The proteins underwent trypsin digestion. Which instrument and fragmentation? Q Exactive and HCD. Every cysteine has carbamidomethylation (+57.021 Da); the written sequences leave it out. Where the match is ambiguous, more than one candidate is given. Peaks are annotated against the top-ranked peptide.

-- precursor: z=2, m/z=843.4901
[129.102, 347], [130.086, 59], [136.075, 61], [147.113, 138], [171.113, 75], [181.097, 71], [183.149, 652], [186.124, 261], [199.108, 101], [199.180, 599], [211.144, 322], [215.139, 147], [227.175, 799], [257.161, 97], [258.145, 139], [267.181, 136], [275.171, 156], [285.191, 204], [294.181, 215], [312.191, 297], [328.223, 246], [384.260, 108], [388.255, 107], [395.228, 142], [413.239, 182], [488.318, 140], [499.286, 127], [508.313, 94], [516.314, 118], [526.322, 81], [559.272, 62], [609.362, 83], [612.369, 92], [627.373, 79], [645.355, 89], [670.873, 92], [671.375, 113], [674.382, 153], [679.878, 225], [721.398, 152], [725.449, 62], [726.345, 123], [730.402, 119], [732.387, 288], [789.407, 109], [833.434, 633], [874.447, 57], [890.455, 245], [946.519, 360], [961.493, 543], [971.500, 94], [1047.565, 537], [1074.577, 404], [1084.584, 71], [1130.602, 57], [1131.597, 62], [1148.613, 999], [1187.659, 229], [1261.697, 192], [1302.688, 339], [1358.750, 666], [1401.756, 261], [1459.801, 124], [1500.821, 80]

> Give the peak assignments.
147.113: y1 +K; 275.171: y2 +Q; 388.255: y3 +I; 516.314: y4 +Q; 645.355: y5 +E; 732.387: y6 +S; 833.434: y7 +T; 946.519: y8 +L; 1047.565: y9 +T; 1148.613: y10 +T; 1261.697: y11 +I; 1358.750: y12 +P; 679.878: y12++; 1459.801: y13 +T; 730.402: y13++; 227.175: b2 +LL; 328.223: b3 +T; 129.102: y1-H2O; 130.086: y1-NH3; 257.161: y2-H2O; 258.145: y2-NH3; 499.286: y4-NH3; 1130.602: y10-H2O; 1131.597: y10-NH3; 670.873: y12-H2O++; 721.398: y13-H2O++; 199.180: a2; 171.113: internal TP-CO; 181.097: internal TP-H2O; 183.149: internal PI-CO; 199.108: internal TP; 211.144: internal PI; 215.139: internal LT; 294.181: internal LTP-H2O; 312.191: internal LTP; 413.239: internal TPIT; 526.322: internal PITTL; 627.373: internal PITTLT; 671.375: y12-H2O++ isotope

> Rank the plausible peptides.
LLTPITTLTSEQIQK
Reliability: 99%
Next best: none in contention